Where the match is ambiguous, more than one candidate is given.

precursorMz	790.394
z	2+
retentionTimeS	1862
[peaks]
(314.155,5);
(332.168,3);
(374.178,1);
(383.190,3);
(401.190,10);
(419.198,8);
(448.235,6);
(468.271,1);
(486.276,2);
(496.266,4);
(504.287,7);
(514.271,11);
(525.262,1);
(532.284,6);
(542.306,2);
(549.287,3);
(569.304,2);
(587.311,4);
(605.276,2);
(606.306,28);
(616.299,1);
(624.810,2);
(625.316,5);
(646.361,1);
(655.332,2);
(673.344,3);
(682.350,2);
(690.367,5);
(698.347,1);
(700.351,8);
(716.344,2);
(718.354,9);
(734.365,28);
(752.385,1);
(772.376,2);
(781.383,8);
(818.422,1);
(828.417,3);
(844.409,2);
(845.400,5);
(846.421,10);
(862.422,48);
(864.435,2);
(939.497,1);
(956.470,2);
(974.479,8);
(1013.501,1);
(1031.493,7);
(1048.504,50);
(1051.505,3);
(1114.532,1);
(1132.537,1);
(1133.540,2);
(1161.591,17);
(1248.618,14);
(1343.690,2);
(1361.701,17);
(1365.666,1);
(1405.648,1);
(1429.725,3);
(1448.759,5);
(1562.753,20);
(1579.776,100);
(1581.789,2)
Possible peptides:
1. MSLSLWQQGTC[+71.0371]VR [70%]
Neutral mass: 1578.773 Da
Fragment annotation: b3-H2O (314.155), b3 (332.168), b4-H2O (401.190), b4 (419.198), y3 (448.235), a5 (504.287), b5-H2O (514.271), b5 (532.284), y4 (549.287), y5 (606.306), y10-NH3++ (616.299), y10++ (624.810), a6 (690.367), b6-H2O (700.351), y6-H2O (716.344), b6 (718.354), y6 (734.365), precursor-H2O++ (781.383), a7 (818.422), b7-H2O (828.417), y7-H2O (844.409), y7-NH3 (845.400), b7 (846.421), y7 (862.422), b8-H2O (956.470), b8 (974.479), b9-H2O (1013.501), b9 (1031.493), y8 (1048.504), b10-H2O (1114.532), b10 (1132.537), b10 isotope (1133.540), y9 (1161.591), y10 (1248.618), y11-H2O (1343.690), y11 (1361.701), b12 (1405.648), y12 (1448.759), precursor (1579.776)

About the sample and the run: Biological source: Phytophthora nicotianae. Sample conditions: material: zoospore flagella membrane fraction; time: zoospore stage; medium: V8 liquid medium, then 2% water agar for 7 days, zoospores released in water; extract: membrane-enriched (Mem-PER), SDS-PAGE gel band in-gel tryptic digest. Enzyme used for proteolysis: trypsin. Analysis was carried out on timsTOF Pro.